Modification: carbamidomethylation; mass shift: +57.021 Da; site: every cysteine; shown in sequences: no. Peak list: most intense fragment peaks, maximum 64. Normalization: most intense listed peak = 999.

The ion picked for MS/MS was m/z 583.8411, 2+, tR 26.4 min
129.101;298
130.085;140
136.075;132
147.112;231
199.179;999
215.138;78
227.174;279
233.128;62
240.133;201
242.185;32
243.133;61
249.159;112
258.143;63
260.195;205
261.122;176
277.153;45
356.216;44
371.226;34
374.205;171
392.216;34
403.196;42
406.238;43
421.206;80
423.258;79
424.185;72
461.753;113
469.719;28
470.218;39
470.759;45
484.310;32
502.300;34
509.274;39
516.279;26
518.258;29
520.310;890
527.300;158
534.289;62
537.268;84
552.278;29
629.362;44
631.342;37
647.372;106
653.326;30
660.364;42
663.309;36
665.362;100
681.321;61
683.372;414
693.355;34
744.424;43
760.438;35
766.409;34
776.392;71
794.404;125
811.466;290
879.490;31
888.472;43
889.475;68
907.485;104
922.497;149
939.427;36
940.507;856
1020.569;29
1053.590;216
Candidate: IIEKYPYLK (prob. 99%)
Elemental formula: C58H91N11O14 | Bond coverage: 8 of 8 | Protein: Deoxyguanosinetriphosphate triphosphohydrolase (Fjoh_1521, A5FJS0) | Residues: 86-94 | Taxon: Flavobacterium johnsoniae | Order not shown by the fragments: none
Annotated peaks: 129.101 y1-H2O; 130.085 y1-NH3; 136.075 imm(Y); 147.112 y1; 199.179 a2; 215.138 int(IE-CO); 227.174 b2; 233.128 int(YP-CO); 240.133 int(EK-H2O); 242.185 y2-H2O; 243.133 int(IE); 249.159 int(YL-CO); 258.143 int(EK); 260.195 y2; 261.122 int(YP); 277.153 int(YL); 356.216 b3; 371.226 int(IEK); 374.205 int(PYL); 403.196 int(EKY-H2O); 406.238 y6^2; 421.206 int(EKY); 423.258 y3; 424.185 int(YPY); 461.753 y7-H2O^2; 470.759 y7^2; 484.310 b4; 502.300 y4-H2O; 518.258 int(EKYP); 520.310 y4; 527.300 y8^2; 534.289 int(IEKY); 537.268 int(YPYL); 552.278 int(KYPY); 629.362 b5-H2O; 647.372 b5; 683.372 y5; 744.424 b6; 811.466 y6; 879.490 a7; 889.475 b7-H2O; 907.485 b7; 922.497 y7-H2O; 940.507 y7; 1020.569 b8; 1053.590 y8

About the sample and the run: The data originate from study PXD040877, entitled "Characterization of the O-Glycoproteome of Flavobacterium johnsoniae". Taxon: Flavobacterium johnsoniae UW101. Experimental condition: strain: UW101; material: soluble fraction; extract: SDS-PAGE gel bands, trypsin digest. Digestion of the proteins employed trypsin. MS used: Orbitrap Fusion Lumos.